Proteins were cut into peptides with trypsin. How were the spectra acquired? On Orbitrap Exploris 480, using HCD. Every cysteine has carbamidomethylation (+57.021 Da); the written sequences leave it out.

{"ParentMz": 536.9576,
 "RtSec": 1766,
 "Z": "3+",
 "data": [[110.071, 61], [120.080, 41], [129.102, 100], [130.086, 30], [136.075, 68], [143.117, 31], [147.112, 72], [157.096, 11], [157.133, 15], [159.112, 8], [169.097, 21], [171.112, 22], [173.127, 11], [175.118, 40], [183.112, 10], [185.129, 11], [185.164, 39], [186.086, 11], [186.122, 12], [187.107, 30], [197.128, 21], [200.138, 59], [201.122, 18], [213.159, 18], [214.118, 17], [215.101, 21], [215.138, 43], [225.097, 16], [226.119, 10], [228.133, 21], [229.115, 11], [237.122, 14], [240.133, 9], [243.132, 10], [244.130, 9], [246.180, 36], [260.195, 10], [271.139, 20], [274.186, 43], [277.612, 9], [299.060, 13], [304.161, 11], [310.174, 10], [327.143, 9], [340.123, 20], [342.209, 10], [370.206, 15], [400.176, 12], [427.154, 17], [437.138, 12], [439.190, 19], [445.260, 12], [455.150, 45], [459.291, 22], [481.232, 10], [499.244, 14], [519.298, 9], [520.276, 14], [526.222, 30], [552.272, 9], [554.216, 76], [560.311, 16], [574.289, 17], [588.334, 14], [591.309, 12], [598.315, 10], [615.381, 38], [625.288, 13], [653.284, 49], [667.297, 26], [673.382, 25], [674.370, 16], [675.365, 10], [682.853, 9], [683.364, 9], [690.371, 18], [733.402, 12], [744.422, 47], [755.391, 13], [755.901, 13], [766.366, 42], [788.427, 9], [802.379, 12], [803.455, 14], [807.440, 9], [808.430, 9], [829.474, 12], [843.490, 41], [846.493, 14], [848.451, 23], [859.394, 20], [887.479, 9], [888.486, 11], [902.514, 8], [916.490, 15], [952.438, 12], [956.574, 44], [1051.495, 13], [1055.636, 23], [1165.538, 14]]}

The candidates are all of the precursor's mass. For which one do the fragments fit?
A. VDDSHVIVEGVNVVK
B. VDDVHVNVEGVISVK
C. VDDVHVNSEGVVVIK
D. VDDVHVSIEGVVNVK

A fits best. The counts of b and y ions that match are 17 for A, 4 for B, 4 for C and 8 for D.

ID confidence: 99%
Peak labels: {"y(1)": 147.112, "y(2)": 246.180, "y(3)^2": 173.127, "y(4)": 459.291, "y(6)": 615.381, "y(7)": 744.422, "y(8)": 843.490, "y(9)": 956.574, "y(10)": 1055.636, "y(14)^2": 755.391, "b(2)": 215.101, "b(5)": 554.216, "b(5)^2": 277.612, "b(6)": 653.284, "b(6)^2": 327.143, "b(7)": 766.366, "b(10)": 1051.495, "y(1)-H2O": 129.102, "y(1)-NH3": 130.086, "y(11)-NH3^2": 588.334, "a(2)": 187.107, "a(5)": 526.222, "a(6)": 625.288, "int. GVN": 271.139, "int. DSH": 340.123, "int. GVNV": 370.206, "int. EGVN": 400.176, "int. DSHV": 439.190, "int. DDSH": 455.150, "immonium H": 110.071}